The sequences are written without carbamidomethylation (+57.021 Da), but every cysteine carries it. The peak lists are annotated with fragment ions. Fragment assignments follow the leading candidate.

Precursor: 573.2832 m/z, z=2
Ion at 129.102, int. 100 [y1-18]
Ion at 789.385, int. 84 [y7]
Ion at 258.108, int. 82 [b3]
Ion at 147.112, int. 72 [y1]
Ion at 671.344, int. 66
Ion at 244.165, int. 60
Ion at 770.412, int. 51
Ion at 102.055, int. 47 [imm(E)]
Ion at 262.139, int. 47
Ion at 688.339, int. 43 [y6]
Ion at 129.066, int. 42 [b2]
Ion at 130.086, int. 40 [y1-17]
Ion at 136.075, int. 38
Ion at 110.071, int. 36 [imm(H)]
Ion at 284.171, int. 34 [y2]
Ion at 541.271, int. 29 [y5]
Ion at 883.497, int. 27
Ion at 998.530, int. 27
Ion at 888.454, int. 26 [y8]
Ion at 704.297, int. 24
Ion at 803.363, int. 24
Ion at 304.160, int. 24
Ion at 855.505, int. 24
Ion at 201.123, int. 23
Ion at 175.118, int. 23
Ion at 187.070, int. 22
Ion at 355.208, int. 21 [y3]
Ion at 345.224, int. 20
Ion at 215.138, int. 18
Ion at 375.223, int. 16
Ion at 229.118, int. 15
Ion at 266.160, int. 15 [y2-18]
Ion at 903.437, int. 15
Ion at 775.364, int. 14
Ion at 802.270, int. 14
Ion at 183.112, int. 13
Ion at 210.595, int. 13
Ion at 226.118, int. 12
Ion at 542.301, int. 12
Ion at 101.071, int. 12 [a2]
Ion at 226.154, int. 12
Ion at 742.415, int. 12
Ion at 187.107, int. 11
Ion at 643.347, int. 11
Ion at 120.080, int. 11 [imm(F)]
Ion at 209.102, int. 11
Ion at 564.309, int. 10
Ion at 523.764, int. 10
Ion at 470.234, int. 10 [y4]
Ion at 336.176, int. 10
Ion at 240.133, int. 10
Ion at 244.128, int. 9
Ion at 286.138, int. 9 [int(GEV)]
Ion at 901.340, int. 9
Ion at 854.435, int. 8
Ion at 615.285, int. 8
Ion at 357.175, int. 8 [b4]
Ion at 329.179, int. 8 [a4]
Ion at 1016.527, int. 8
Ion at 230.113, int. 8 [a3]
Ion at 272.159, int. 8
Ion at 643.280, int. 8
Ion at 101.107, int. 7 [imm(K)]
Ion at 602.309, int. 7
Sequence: AGEVTFADAHK
Conf.: 99%
Also possible: n/a
Modifications: none
Molecular formula: C50H76N14O17
Precursor mass error: +0.5 ppm
Bond coverage: 9 of 10
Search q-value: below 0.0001
Protein match: Serine/arginine-rich splicing factor 5-like (LOC116291321, A0A6P8HF34)
Precursor neutral mass: 1144.552 Da
Order not fixed by the main ion series: A1-G2

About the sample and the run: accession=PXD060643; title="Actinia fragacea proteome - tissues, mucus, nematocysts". Derived from Actinia fragacea. Recorded for this sample: material: nematocysts; extract: SDT buffer protein extract, trypsin digest. Digestion of the proteins employed trypsin. Instrument used: Q Exactive HF.